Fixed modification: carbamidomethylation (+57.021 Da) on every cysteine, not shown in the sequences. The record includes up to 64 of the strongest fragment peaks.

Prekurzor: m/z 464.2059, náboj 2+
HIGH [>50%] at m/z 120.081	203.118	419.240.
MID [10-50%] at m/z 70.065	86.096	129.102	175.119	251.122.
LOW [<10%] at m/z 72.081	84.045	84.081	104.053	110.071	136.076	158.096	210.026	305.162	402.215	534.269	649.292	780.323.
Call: FMDDPFR, probability 99%
Modifications: none
Calculated monoisotopic mass: 926.3956 Da
Precursor mass error: +1.7 ppm
Explained intensity: 64%
Bonds covered: 5 of 6
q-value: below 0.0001
Protein's organism: Toxoplasma gondii
Precursor neutral mass: 926.397 Da
Order not fixed by the main ion series: P5-F6
Peak assignments: y1 (175.119) | y3 (419.240) | y4 (534.269) | y5 (649.292) | y6 (780.323) | y2-NH3 (305.162) | y3-NH3 (402.215) | a2 (251.122) | imm P (70.065) | imm M (104.053) | imm F (120.081)

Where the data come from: Sample origin: Toxoplasma gondii RH. Peptides were generated by digestion with trypsin. Data acquired on Q Exactive.